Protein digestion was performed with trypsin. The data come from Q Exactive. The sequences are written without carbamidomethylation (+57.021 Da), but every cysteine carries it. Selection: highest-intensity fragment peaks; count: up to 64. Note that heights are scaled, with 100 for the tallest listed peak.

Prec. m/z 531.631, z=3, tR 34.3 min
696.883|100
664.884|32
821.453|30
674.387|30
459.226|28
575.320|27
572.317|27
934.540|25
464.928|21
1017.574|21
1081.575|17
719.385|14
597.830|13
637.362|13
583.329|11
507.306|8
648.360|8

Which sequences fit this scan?
SIPTIM[Oxidation]IFVNGEKK
Confidence: 0.99

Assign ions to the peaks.
575.320 [y(5)], 674.387 [y(6)], 821.453 [y(7)], 934.540 [y(8)], 1081.575 [y(9)], 597.830 [y(10)^2+], 648.360 [y(11)^2+], 696.883 [y(12)^2+], 464.928 [y(12)^3+], 1017.574 [y(9)-CH4SO], 664.884 [y(12)-CH4SO^2+], 459.226 [int PTIM[Oxidation]], 572.317 [int PTIM[Oxidation]I], 719.385 [int PTIM[Oxidation]IF]